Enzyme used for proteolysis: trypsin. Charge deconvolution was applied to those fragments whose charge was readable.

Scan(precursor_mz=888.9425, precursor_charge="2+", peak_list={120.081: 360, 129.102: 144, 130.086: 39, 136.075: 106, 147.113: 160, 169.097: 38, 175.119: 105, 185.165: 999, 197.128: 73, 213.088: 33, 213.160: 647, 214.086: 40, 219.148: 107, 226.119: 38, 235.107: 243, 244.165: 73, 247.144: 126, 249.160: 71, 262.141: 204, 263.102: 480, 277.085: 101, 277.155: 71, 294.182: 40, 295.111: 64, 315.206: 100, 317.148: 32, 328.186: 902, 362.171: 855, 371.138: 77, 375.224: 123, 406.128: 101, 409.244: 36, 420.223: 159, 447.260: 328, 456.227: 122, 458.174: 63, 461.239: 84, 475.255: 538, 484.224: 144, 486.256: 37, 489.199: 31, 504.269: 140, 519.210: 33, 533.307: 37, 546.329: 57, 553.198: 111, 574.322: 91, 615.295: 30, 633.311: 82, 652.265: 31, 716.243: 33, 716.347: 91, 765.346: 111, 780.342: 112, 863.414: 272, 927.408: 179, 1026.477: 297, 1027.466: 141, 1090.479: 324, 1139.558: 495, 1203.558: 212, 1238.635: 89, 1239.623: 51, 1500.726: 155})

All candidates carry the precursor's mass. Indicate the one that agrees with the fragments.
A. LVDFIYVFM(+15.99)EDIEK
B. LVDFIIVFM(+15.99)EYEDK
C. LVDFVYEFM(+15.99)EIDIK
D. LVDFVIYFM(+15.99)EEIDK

D
Looking at matched b and y ions, we get 9 for A, 6 for B, 8 for C and 13 for D.

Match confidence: firm
Identified fragments:
imm. F: 120.08
y1-H2O: 129.10
y1-NH3: 130.09
imm. Y: 136.08
y1: 147.11
a2: 185.17
b2: 213.16
int(FV-CO): 219.15
int(DF-CO): 235.11
int(FV): 247.14
int(IY-CO): 249.16
y2: 262.14
int(DF): 263.10
int(M(+15.99)E): 277.09
int(IY): 277.16
int(FM(+15.99)): 295.11
b3: 328.19
int(VDF): 362.17
y3: 375.22
int(M(+15.99)EE): 406.13
a4: 447.26
int(YFM(+15.99)): 458.17
int(VDFV): 461.24
b4: 475.26
y4-H2O: 486.26
y4: 504.27
int(M(+15.99)EEI): 519.21
a5: 546.33
int(FM(+15.99)EE): 553.20
b5: 574.32
y5-H2O: 615.30
y5: 633.31
y11-H2O^2: 716.35
y6: 780.34
y7-CH4SO: 863.41
y7: 927.41
y8-CH4SO: 1026.48
y8: 1090.48
y9-CH4SO: 1139.56
y9: 1203.56
y10-CH4SO: 1238.64
y12-CH4SO: 1500.73